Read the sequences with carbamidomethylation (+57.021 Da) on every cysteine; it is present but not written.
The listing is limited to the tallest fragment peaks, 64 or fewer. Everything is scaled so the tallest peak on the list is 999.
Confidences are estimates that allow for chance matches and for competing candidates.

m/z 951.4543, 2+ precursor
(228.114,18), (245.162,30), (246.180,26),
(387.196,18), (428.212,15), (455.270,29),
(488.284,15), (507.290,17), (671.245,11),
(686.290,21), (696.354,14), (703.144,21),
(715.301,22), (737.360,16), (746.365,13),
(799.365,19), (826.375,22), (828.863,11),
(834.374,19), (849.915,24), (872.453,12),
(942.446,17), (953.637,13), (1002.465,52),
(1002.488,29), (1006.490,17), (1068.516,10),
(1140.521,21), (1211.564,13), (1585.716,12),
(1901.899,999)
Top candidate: GFICLTAHPAGCEQNVK (prob. 90%)
Theoretical neutral mass: 1900.8924 Da; Share of listed intensity explained: 73%; Source protein: Enoyl-[acyl-carrier-protein] reductase [NADH] (fabV, A5FE91); Location: 9-25; Protein's organism: Flavobacterium johnsoniae; Measured neutral mass: 1900.894 Da; Order not fixed by the main ion series: G1-H8, P9-A10, G11-E13, Q14-N15, V16-K17
Fragment assignments: y2+ = 246.180, y4+ = 488.284, b15++ = 828.863, y7+ = 834.374, prec-H2O++ = 942.446, y9+ = 1002.465, b10+ = 1068.516, prec+ = 1901.899

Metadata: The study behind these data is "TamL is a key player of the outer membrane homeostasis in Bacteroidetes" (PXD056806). Species of origin: Flavobacterium johnsoniae. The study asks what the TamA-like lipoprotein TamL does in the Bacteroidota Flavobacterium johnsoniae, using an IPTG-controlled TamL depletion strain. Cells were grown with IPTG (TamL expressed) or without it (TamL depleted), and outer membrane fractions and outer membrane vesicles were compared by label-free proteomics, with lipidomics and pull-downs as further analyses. Conditions of this sample: medium: CYE medium. Proteins were subjected to digestion with trypsin. The peptides were measured on timsTOF Pro.